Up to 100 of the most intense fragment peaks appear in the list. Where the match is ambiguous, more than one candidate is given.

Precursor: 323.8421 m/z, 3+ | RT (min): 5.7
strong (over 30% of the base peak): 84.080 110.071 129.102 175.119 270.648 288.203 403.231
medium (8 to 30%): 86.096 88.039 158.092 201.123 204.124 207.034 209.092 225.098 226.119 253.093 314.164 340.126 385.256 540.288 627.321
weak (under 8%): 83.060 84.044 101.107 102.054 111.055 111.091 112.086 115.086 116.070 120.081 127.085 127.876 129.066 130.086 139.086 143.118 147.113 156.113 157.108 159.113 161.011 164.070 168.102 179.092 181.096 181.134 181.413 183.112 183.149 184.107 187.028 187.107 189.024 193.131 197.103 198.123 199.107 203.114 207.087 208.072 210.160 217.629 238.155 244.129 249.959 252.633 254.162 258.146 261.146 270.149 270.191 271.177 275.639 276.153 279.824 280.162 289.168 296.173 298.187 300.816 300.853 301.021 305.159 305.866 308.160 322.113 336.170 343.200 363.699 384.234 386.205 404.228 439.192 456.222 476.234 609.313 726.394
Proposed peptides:
1) DKVSHDIR | 0.98
Modified residues: none
Precursor mass error: +0.5 ppm
From protein: Prohibitin (TGME49_243950, A0A125YRG3)
Taxon: Toxoplasma gondii
Measured neutral mass: 968.504 Da
Residues whose order the peaks leave open: D1-K2
Fragment annotation:
84.080	imm(K-17)
86.096	imm(L/I)
88.039	a1
101.107	imm(K)
110.071	imm(H)
112.086	imm(R-17)
157.108	y1-18
158.092	y1-17
159.113	int(VS-28)
175.119	y1
187.107	int(VS)
197.103	int(SH-28)
207.087	int(SH-18)
225.098	int(SH)
226.119	b2-18
244.129	b2
253.093	int(HD)
270.191	y2-18
270.648	y4^2
271.177	y2-17
288.203	y2
305.159	y5-18^2
314.164	y5^2
322.113	int(SHD-18)
340.126	int(SHD)
343.200	b3
363.699	y6^2
386.205	y3-17
403.231	y3
439.192	int(VSHD)
540.288	y4
609.313	y5-18
627.321	y5
726.394	y6

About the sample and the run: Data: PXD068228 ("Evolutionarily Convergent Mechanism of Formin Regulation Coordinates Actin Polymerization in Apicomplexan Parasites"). Taxonomy: Toxoplasma gondii ME49. Sample details: strain: ME49; extract: in-gel tryptic digest. Proteins were proteolysed with trypsin. Mass spectrometer used: Orbitrap Eclipse.